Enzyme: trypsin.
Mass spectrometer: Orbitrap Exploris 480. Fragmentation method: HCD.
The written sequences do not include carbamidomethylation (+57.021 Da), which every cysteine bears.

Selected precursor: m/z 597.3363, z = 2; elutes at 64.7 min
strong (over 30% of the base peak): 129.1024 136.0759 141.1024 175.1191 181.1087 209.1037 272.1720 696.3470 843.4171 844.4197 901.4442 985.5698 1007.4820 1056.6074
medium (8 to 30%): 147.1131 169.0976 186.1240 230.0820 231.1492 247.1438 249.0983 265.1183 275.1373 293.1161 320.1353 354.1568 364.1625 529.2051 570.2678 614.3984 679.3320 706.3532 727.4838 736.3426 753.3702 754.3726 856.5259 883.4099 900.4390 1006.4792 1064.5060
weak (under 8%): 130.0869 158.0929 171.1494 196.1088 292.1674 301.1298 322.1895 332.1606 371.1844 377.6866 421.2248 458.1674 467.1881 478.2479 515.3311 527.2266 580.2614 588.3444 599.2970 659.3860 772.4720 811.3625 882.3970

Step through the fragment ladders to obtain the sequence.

Neutral precursor mass: 1192.658 Da, from m/z 597.3363 at charge 2+.

We read the y series from the C-terminus, starting from water plus a proton (19.018):
y1 175.1191: +156.1013 = R
y? 515.3311: +340.2120 = a gap, not read here
y? 614.3984: +99.0673 = V
y? 727.4838: +113.0854 = L/I
y? 856.5259: +129.0421 = E
y? 985.5698: +129.0439 = E
y? 1056.6074: +71.0376 = A
How far from the last y ion to MH+? 137.06 = H

Series: b; read from: N-terminus; start: a proton (1.007):
b2 209.1037: +208.0964 = tentatively A + H, order unknown
b4 467.1881: +258.0844 = tentatively E + E

Result: HAEELV[340.2120 Da]R, incomplete where a mass is shown. Read L as L or I.

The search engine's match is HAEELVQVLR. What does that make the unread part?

Gap 340.2120 -> QVL (340.211)
Calculated mass 1192.656 Da; observed 1192.658 Da.

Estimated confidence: 99%
Marked peaks: 175.1191: y1, 515.3311: y4, 614.3984: y5, 727.4838: y6, 856.5259: y7, 985.5698: y8, 1056.6074: y9, 209.1037: b2, 467.1881: b4, 158.0929: y1-NH3, 320.1353: b3-H2O, 181.1087: a2